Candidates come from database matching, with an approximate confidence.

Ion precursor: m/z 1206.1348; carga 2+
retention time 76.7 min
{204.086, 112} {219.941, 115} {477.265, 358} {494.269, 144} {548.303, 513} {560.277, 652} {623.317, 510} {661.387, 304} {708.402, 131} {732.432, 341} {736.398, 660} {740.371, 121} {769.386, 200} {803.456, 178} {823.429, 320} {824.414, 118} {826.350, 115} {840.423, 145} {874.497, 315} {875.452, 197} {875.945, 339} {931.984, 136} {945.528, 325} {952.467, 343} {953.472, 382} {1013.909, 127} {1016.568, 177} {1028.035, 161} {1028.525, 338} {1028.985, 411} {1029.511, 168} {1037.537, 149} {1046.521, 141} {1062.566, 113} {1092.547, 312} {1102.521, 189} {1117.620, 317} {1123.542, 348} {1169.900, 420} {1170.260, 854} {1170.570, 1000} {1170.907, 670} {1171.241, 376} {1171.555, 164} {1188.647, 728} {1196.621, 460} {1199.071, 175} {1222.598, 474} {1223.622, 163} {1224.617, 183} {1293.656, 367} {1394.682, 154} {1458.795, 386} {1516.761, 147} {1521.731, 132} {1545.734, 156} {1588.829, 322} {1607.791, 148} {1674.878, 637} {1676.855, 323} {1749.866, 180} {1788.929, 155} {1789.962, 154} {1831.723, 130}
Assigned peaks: {"y5": 477.27, "b4": 494.27, "y6": 548.30, "b5": 623.32, "y7": 661.39, "a6": 708.40, "y8": 732.43, "b6": 736.40, "y9": 803.46, "b7": 823.43, "y10": 874.50, "b18²⁺": 875.45, "b19²⁺": 931.98, "y11": 945.53, "b8": 952.47, "b8 M+1": 953.47, "y12": 1016.57, "b22-H2O²⁺": 1037.54, "b22²⁺": 1046.52, "y13": 1117.62, "b10": 1123.54, "y14": 1188.65, "p-H2O²⁺": 1196.62, "b11": 1222.60, "b12": 1293.66, "b13": 1394.68, "y17": 1458.80, "b16": 1607.79, "y19": 1674.88, "b18": 1749.87}
Suggested sequence: KVEHEISEGNVATAAAAALASAATK selected as M+1
Probability: 90%
Modified residues: none
Monoisotopic mass: 2409.2500 Da
Bonds covered: 17 of 24
Source protein: SWI/SNF complex subunit SMARCC1 (SMARCC1, Q92922)
Protein's organism: Homo sapiens
Neutral mass: 2410.255 Da (M+1 peak)
Order not fixed by the main ion series: K1-H4, G9-N10, S21-A22, A23-K25

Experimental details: The sample was sourced from Homo sapiens. The sample: strain: NB4; material: cells; medium: RPMI-1640; method: label-free nanoLC-MS/MS, Q Exactive, Top10 HCD. The protein sample was treated with trypsin for digestion. Ion dissociation was performed by HCD.